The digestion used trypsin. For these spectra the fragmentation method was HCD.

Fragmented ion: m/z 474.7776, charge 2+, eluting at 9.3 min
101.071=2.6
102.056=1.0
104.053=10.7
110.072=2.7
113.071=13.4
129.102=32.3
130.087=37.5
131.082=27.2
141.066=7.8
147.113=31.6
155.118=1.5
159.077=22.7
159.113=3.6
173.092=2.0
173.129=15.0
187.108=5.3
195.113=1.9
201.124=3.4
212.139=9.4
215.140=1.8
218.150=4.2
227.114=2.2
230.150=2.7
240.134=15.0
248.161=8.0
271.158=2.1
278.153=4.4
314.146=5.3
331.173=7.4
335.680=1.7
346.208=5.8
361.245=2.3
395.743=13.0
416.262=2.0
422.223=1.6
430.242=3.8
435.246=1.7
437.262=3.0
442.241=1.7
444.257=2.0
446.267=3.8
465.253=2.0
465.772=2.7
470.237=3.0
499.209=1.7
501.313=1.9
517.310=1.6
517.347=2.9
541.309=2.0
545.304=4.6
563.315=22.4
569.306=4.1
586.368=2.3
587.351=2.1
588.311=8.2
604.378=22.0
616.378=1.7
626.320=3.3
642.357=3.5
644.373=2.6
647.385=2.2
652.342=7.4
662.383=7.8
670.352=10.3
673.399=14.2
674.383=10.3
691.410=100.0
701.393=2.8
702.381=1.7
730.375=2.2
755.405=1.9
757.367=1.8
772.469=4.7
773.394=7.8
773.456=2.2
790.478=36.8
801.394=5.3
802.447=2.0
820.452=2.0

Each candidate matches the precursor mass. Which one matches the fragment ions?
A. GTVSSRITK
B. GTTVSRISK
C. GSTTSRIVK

Answer: A
The number of matched b and y ions is 14 for A, 6 for B and 3 for C.

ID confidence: 0.99
Assigned peaks:
y6: 691.410
y1-NH3: 130.087
y7: 790.478
y1-H2O: 129.102
y1: 147.113
a2: 131.082
b2: 159.077
y5: 604.378
internal-TV-CO: 173.129
b3-H2O: 240.134
y6-H2O: 673.399
y7++: 395.743
y6-NH3: 674.383
b6: 588.311
y2: 248.161
b2-H2O: 141.066
internal-SSR: 331.173
y6++: 346.208
internal-VS: 187.108
y7-H2O: 772.469
y8++: 446.267
internal-VSSR: 430.242
internal-VS-CO: 159.113
internal-TV: 201.124
y8-H2O++: 437.262
y4: 517.347
b7: 701.393
a3: 230.150
precursor-H2O++: 465.772
y3: 361.245
y5-H2O: 586.368
y7-NH3: 773.456
y5-NH3: 587.351
b8: 802.447
internal-SSRI: 444.257
internal-IT: 215.140